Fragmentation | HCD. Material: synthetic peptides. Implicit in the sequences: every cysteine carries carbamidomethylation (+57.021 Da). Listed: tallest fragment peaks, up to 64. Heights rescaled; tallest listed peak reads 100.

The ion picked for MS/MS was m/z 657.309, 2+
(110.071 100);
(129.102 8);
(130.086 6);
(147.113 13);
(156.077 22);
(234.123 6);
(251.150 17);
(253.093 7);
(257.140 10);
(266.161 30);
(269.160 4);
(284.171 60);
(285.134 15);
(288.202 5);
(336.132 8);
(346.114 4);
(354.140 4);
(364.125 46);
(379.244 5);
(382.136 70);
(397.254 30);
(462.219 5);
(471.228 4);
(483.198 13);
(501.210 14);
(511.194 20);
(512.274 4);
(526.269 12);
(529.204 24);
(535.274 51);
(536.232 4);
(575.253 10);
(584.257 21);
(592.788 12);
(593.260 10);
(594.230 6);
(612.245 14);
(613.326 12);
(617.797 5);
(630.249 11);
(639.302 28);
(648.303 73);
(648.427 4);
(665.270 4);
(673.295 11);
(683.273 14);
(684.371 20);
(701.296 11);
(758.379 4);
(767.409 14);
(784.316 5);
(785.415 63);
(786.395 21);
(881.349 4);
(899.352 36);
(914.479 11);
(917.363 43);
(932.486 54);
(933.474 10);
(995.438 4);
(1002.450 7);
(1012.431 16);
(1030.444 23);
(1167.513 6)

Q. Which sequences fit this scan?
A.
* EDHFTATDIHK (very strong, 99%)

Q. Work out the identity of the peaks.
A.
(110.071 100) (imm H);
(129.102 8) (y1-H2O);
(130.086 6) (y1-NH3);
(147.113 13) (y1);
(156.077 22) (?);
(234.123 6) (?);
(251.150 17) (internal IH);
(253.093 7) (internal DH);
(257.140 10) (internal HF-CO);
(266.161 30) (y2-H2O);
(269.160 4) (?);
(284.171 60) (y2);
(285.134 15) (internal HF);
(288.202 5) (?);
(336.132 8) (?);
(346.114 4) (?);
(354.140 4) (a3);
(364.125 46) (b3-H2O);
(379.244 5) (y3-H2O);
(382.136 70) (b3);
(397.254 30) (y3);
(462.219 5) (?);
(471.228 4) (?);
(483.198 13) (?);
(501.210 14) (a4);
(511.194 20) (b4-H2O);
(512.274 4) (?);
(526.269 12) (y9-H2O^2);
(529.204 24) (b4);
(535.274 51) (y9^2);
(536.232 4) (?);
(575.253 10) (b10-H2O^2);
(584.257 21) (b10^2);
(592.788 12) (y10^2);
(593.260 10) (?);
(594.230 6) (?);
(612.245 14) (b5-H2O);
(613.326 12) (y5);
(617.797 5) (?);
(630.249 11) (b5);
(639.302 28) (?);
(648.303 73) (p-H2O^2);
(648.427 4) (?);
(665.270 4) (?);
(673.295 11) (a6);
(683.273 14) (b6-H2O);
(684.371 20) (y6);
(701.296 11) (b6);
(758.379 4) (?);
(767.409 14) (y7-H2O);
(784.316 5) (b7-H2O);
(785.415 63) (y7);
(786.395 21) (?);
(881.349 4) (?);
(899.352 36) (b8-H2O);
(914.479 11) (y8-H2O);
(917.363 43) (b8);
(932.486 54) (y8);
(933.474 10) (?);
(995.438 4) (?);
(1002.450 7) (a9);
(1012.431 16) (b9-H2O);
(1030.444 23) (b9);
(1167.513 6) (b10)

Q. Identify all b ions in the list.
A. b3, b4, b5, b6, b8, b9 and b10.